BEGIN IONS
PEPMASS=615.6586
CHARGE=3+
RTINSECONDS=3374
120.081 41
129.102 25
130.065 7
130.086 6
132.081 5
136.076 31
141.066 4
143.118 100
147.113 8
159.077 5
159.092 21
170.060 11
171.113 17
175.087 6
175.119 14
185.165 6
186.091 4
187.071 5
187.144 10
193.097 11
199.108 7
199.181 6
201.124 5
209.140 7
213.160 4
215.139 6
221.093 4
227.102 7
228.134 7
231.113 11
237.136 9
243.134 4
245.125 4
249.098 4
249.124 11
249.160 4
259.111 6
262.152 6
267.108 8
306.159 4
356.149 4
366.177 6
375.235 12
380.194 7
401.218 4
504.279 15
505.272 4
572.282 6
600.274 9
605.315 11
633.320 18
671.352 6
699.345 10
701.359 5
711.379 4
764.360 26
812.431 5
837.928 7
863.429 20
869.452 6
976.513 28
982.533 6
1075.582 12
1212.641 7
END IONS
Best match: GLGYLEHVLVMEEISR
Conf.: confident, 99%
PTMs: none
Chemical formula: C82H133N21O25S
Calculated monoisotopic mass: 1843.9502 Da
Precursor error: +2.0 ppm
Matched intensity: 61%
Cleavages seen: 13 of 15
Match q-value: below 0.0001
Protein match: Isovaleryl-CoA dehydrogenase, mitochondrial (Ivd, Q9JHI5)
Protein positions: 103-118
Observed mass: 1843.954 Da
Specificity: one end was not made by the enzyme
Stretches of unproven order: G1-L2, Y4-L5
Peak assignments: 136.076 immonium Y, 143.118 a2, 171.113 b2, 175.119 y1, 185.165 internal-VL-28, 193.097 internal-GY-28, 201.124 internal-IS, 209.140 internal-HV-28, 213.160 internal-VL, 215.139 internal-LE-28, 221.093 internal-GY, 228.134 b3, 237.136 internal-HV, 243.134 internal-LE, 245.125 y2-17, 249.098 internal-EH-18, 262.152 y2, 267.108 internal-EH, 366.177 internal-EHV, 375.235 y3, 380.194 internal-LEH, 504.279 b5, 633.320 b6, 671.352 b12(2+), 764.360 y6, 837.928 y14(2+), 863.429 y7, 869.452 b8, 976.513 y8, 982.533 b9, 1075.582 y9, 1212.641 b11

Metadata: Organism(s): Mus musculus. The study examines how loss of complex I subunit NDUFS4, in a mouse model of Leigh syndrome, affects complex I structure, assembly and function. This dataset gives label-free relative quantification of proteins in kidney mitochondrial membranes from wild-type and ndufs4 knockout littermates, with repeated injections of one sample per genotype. The sample: material: kidney mitochondrial membranes; genotype: wild type; health: healthy; time: age 4-5 weeks. Enzymatic digestion was performed using trypsin. Note that the data were acquired on Q Exactive HF with HCD fragmentation.